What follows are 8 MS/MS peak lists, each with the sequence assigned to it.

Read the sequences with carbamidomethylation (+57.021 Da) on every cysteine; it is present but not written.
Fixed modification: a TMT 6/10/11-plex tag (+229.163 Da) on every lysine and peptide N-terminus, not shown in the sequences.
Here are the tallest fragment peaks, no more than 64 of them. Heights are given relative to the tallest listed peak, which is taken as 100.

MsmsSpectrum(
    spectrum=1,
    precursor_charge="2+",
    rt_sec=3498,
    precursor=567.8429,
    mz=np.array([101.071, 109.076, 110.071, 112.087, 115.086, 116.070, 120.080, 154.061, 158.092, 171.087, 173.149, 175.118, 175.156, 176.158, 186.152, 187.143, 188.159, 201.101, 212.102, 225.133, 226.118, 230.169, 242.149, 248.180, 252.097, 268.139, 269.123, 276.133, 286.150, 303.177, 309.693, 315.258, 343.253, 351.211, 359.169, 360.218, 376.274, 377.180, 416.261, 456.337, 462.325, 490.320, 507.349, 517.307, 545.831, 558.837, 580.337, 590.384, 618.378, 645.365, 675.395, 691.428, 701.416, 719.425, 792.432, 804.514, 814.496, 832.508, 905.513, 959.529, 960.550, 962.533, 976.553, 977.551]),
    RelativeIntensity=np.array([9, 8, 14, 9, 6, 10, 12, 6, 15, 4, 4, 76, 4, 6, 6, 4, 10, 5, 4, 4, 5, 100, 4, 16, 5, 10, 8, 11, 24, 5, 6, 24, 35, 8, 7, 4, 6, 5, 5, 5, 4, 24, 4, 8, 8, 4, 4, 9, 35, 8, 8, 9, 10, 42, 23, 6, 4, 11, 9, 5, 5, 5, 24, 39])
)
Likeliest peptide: LFQTIQR, almost certain
Modified residues: only the fixed ones
Calculated monoisotopic mass: 1133.6760 Da
Error: -4.2 ppm
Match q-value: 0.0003
Species: Mus musculus
Annotated peaks: imm. Q (101.071) | imm. R-17 (112.087) | imm. F (120.080) | y1-17 (158.092) | y1 (175.118) | intact tag (230.169) | int(IQ) (242.149) | int(FQ) (276.133) | y2-17 (286.150) | y2 (303.177) | a1 (315.258) | b1 (343.253) | int(FQT-18) (359.169) | int(FQT) (377.180) | y3 (416.261) | a2 (462.325) | b2 (490.320) | y4 (517.307) | precursor-18^2 (558.837) | a3 (590.384) | b3 (618.378) | y5 (645.365) | a4 (691.428) | b4-18 (701.416) | b4 (719.425) | y6 (792.432) | a5 (804.514) | b5-18 (814.496) | b5 (832.508)

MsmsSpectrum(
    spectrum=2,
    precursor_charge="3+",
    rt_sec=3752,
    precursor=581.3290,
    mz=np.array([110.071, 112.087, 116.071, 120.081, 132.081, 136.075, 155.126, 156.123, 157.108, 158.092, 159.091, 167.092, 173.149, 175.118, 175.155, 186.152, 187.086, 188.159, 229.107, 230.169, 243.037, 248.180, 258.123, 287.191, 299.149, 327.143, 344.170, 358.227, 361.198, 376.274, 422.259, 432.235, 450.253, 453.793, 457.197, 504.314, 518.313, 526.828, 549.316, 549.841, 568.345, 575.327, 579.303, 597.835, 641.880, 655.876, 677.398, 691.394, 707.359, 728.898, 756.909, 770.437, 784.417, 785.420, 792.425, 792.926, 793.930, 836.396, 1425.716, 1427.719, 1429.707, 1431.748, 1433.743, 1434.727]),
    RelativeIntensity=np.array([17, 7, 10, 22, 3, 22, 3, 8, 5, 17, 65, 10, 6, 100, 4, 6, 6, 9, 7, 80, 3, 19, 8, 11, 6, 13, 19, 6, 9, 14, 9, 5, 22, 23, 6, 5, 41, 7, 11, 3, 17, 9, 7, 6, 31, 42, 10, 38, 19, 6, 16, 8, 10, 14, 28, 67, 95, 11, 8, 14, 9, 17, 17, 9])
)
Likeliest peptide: GYVKEQFAWR, almost certain
Modified residues: only the fixed ones
Calculated monoisotopic mass: 1740.9717 Da
Error: -3.8 ppm
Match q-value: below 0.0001
Annotated peaks: imm. R-17 (112.087) | imm. F (120.081) | imm. Y (136.075) | y1-18 (157.108) | y1-17 (158.092) | imm. W (159.091) | y1 (175.118) | intact tag (230.169) | int(AW) (258.123) | b1 (287.191) | y2-17 (344.170) | y2 (361.198) | a2 (422.259) | y3 (432.235) | b2 (450.253) | b4^2 (453.793) | b5^2 (518.313) | b3 (549.316) | precursor-18^3 (575.327) | y4 (579.303) | b7^2 (655.876) | b8^2 (691.394) | y5 (707.359) | y6 (836.396)

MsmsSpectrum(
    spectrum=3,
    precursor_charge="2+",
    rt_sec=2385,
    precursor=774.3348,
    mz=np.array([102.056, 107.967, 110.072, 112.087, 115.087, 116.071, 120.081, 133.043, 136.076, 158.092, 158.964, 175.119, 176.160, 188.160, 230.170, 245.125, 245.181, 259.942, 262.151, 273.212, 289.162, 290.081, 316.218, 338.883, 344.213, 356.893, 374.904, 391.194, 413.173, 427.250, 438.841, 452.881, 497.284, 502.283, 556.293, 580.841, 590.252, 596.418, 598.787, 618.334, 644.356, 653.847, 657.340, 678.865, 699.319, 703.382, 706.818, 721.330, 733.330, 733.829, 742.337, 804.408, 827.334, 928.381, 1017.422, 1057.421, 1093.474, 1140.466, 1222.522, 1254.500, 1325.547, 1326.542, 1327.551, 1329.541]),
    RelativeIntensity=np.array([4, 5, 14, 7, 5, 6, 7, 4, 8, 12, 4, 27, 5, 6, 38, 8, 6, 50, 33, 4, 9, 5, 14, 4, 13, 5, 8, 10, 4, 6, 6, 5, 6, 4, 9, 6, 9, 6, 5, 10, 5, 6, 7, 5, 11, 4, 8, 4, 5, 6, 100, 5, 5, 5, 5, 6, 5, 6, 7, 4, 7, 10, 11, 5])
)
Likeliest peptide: NM(ox)ETFCEESR, almost certain
Modified residues: oxidation on M2
Calculated monoisotopic mass: 1546.6595 Da
Error: -2.9 ppm
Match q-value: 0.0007
Species: Mus musculus
Annotated peaks: imm. E (102.056) | imm. R-17 (112.087) | imm. F (120.081) | imm. C(cam) (133.043) | y1-17 (158.092) | y1 (175.119) | intact tag (230.170) | y2-17 (245.125) | y2 (262.151) | a1 (316.218) | b1 (344.213) | y3 (391.194) | b2-64 (427.250) | b3-64 (556.293) | b4-64 (657.340) | precursor-64^2 (742.337) | b5-64 (804.408) | y6 (827.334) | y7 (928.381) | y8 (1057.421) | b7-64 (1093.474) | y9-64 (1140.466) | b8-64 (1222.522)

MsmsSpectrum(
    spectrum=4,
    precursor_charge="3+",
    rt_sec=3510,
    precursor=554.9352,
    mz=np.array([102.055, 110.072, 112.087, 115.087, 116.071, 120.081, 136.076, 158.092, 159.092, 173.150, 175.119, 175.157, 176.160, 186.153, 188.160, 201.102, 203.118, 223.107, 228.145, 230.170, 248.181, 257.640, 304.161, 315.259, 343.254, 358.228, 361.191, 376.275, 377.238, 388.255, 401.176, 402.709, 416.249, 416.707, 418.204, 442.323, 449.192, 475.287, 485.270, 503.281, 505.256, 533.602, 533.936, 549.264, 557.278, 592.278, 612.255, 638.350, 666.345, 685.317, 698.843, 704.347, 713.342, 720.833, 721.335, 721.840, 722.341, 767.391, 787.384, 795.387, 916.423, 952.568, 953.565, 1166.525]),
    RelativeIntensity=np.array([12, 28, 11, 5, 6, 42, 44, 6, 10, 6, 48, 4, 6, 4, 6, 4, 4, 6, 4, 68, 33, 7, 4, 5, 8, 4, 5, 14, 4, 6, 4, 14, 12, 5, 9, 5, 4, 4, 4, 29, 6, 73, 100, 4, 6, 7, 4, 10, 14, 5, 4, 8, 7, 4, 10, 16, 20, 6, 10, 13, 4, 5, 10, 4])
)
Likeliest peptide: WSYEM(ox)FRNER, almost certain
Modified residues: oxidation on M5
Calculated monoisotopic mass: 1661.7823 Da
Error: +0.9 ppm
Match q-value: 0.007
Species: Mus musculus
Annotated peaks: imm. E (102.055) | imm. R-17 (112.087) | imm. F (120.081) | imm. Y (136.076) | y1-17 (158.092) | imm. W (159.092) | y1 (175.119) | intact tag (230.170) | y2 (304.161) | y5^2 (361.191) | a1 (388.255) | y3-17 (401.176) | b1 (416.249) | y3 (418.204) | a2 (475.287) | b2-18 (485.270) | b2 (503.281) | precursor-64^3 (533.602) | precursor-64^3 iso1 (533.936) | precursor-17^3 (549.264) | y4-17 (557.278) | a3 (638.350) | b3 (666.345) | y5-17 (704.347) | a4 (767.391) | b4 (795.387)

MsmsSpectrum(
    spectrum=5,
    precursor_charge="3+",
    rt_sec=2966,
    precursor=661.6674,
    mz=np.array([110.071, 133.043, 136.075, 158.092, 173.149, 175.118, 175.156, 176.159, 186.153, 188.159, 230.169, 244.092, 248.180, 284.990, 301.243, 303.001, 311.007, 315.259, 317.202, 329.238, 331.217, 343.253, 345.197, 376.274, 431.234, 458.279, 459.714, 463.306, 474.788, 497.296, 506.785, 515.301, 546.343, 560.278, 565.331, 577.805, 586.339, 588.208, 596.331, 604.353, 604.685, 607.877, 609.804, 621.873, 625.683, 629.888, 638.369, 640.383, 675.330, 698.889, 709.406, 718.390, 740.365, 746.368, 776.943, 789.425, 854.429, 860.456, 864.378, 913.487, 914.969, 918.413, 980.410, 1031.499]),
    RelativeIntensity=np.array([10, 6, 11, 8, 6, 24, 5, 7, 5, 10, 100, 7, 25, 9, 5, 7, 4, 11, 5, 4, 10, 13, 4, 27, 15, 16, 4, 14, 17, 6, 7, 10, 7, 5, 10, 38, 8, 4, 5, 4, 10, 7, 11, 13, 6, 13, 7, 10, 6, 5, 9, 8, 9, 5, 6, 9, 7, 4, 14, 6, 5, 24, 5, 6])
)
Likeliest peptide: TPSCQDIVAGDM(ox)SK, highly likely
Modified residues: oxidation on M12
Calculated monoisotopic mass: 1981.9855 Da
Error: -2.6 ppm
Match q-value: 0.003
Species: Mus musculus
Annotated peaks: imm. C(cam) (133.043) | intact tag (230.169) | b1 (331.217) | y1 (376.274) | y2 (463.306) | b3 (515.301) | y3-64 (546.343) | b4 (675.330) | y5-64 (718.390) | y6-64 (789.425) | b6 (918.413) | b7 (1031.499)

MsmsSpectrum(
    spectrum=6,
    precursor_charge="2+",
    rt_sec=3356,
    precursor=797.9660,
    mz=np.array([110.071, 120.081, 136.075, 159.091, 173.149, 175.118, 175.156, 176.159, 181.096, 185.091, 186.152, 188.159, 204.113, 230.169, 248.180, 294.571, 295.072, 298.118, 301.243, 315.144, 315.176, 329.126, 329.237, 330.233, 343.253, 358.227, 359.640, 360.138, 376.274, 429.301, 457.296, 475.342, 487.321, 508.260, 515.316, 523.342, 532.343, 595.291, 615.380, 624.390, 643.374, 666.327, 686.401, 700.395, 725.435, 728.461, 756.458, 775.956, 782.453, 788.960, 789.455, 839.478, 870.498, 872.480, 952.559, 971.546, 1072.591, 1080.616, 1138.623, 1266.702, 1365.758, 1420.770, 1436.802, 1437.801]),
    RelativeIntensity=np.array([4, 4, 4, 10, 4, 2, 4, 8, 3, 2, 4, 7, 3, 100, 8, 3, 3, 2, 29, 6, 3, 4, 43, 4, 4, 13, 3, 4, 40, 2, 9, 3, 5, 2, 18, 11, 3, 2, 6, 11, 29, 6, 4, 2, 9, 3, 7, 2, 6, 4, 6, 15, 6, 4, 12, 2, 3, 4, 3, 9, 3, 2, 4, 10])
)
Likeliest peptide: VWQINTTFK, almost certain
Modified residues: only the fixed ones
Calculated monoisotopic mass: 1593.9285 Da
Error: -6.9 ppm
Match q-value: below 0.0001
Species: Mus musculus
Annotated peaks: imm. F (120.081) | imm. W (159.091) | intact tag (230.169) | a1 (301.243) | int(WQ) (315.144) | b1 (329.237) | y1 (376.274) | a2 (487.321) | b2 (515.316) | y2 (523.342) | a3 (615.380) | y3 (624.390) | b3 (643.374) | y4 (725.435) | a4 (728.461) | b4 (756.458) | precursor-18^2 (788.960) | precursor-17^2 (789.455) | y5 (839.478) | b5 (870.498) | y6 (952.559) | b6 (971.546) | b7 (1072.591) | y7 (1080.616) | y8 (1266.702)

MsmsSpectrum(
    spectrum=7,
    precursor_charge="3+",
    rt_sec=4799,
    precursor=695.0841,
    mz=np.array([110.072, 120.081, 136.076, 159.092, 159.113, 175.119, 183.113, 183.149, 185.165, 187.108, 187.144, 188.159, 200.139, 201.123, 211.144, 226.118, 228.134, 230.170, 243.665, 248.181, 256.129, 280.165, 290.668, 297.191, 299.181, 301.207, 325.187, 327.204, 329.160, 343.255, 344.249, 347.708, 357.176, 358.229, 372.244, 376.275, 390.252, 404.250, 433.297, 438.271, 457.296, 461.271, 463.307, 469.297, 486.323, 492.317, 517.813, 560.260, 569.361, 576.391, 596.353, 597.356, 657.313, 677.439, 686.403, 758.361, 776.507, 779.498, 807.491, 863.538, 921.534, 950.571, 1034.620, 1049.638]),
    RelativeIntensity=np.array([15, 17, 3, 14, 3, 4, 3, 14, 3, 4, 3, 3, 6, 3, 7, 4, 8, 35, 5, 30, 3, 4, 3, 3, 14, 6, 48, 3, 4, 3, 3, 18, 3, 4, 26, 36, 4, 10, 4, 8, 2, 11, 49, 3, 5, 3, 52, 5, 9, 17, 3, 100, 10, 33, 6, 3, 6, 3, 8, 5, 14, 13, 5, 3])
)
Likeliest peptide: AAPQPLNLVSSVTLSK, almost certain
Modified residues: only the fixed ones
Calculated monoisotopic mass: 2082.2454 Da
Error: -7.2 ppm
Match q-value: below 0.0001
Species: Mus musculus
Annotated peaks: int(VS-28) (159.113) | int(VT-18) (183.113) | int(PL-28) (183.149) | int(VS) (187.108) | int(LN-28) (200.139) | int(VT) (201.123) | int(PL) (211.144) | int(PQ) (226.118) | int(LN) (228.134) | intact tag (230.170) | b1 (301.207) | int(PLN) (325.187) | int(NLV) (327.204) | a2 (344.249) | b2 (372.244) | y1 (376.275) | int(PLNL) (438.271) | y2 (463.307) | b3 (469.297) | a4 (569.361) | y3 (576.391) | b4 (597.356) | y4 (677.439) | y5 (776.507) | a6 (779.498) | b6 (807.491) | y6 (863.538) | b7 (921.534) | y7 (950.571) | b8 (1034.620) | y8 (1049.638)

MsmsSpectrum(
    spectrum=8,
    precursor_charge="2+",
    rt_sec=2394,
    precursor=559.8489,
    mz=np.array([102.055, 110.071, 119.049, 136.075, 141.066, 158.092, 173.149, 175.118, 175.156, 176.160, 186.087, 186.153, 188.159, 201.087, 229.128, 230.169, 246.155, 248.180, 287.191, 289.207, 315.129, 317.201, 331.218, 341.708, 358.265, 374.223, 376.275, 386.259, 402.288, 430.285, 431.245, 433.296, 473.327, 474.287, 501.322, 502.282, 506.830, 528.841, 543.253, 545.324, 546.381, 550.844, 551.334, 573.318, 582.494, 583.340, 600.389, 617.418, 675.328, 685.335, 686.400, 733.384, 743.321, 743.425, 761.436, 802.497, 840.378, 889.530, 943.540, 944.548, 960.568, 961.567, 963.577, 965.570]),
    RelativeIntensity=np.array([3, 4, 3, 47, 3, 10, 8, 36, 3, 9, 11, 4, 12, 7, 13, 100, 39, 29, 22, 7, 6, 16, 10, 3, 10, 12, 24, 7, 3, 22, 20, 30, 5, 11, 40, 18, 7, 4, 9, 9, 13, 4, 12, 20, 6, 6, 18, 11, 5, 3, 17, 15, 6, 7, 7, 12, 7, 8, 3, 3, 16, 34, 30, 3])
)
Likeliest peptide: SGQALGK, almost certain
Modified residues: only the fixed ones
Calculated monoisotopic mass: 1117.6861 Da
Error: -2.6 ppm
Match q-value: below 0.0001
Species: Mus musculus
Annotated peaks: intact tag (230.169) | a1 (289.207) | b1 (317.201) | y1-18 (358.265) | b2 (374.223) | y1 (376.275) | y2 (433.296) | a3 (474.287) | b3 (502.282) | a4 (545.324) | y3 (546.381) | precursor-18^2 (550.844) | precursor-17^2 (551.334) | b4 (573.318) | y4-17 (600.389) | y4 (617.418) | b5 (686.400) | b6 (743.425) | y6 (802.497)

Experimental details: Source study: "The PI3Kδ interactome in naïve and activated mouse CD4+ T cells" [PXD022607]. The sample was obtained from Mus musculus. The sample: material: CD4+ T cell blasts; extract: streptavidin affinity purification; mixed: p110δ-AviTag vs control pull-down, unstimulated vs TCR-stimulated. Proteolysis was carried out with trypsin. The instrument in this experiment was Q Exactive Plus; ions were fragmented by HCD.